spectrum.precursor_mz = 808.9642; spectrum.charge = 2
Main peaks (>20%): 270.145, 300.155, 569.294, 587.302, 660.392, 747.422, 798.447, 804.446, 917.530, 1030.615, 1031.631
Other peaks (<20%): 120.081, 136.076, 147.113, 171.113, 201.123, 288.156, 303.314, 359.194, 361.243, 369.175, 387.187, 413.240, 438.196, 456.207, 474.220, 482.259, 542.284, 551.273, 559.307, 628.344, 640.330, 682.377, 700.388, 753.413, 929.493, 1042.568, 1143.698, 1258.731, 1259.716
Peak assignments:
m/z 147.113: y1 +K
m/z 361.243: y3 +TI
m/z 660.392: y6 +PTT
m/z 747.422: y7 +S
m/z 804.446: y8 +G
m/z 917.530: y9 +L
m/z 1030.615: y10 +I
m/z 1143.698: y11 +L
m/z 1258.731: y12 +D
m/z 288.156: b3 +SSL
m/z 359.194: b4 +A
m/z 474.220: b5 +D
m/z 587.302: b6 +L
m/z 700.388: b7 +I
m/z 270.145: b3-H2O
m/z 456.207: b5-H2O
m/z 569.294: b6-H2O
m/z 682.377: b7-H2O
m/z 559.307: a6
m/z 171.113: internal LG
m/z 201.123: internal SL
m/z 300.155: internal LAD
m/z 387.187: internal SLAD
m/z 413.240: internal LADL
Interpretation: SSLADLILGSPTTTIK - confident
Modified residues: none
Matched intensity: 74%
Bonds covered: 10 of 15
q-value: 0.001
Measured neutral mass: 1615.914 Da
Specificity: one end was not made by the enzyme
Residues whose order the peaks leave open: S1-L3, P11-T13, T14-I15

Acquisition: Enzymatic digestion was performed using trypsin. Precursor fragmentation: HCD.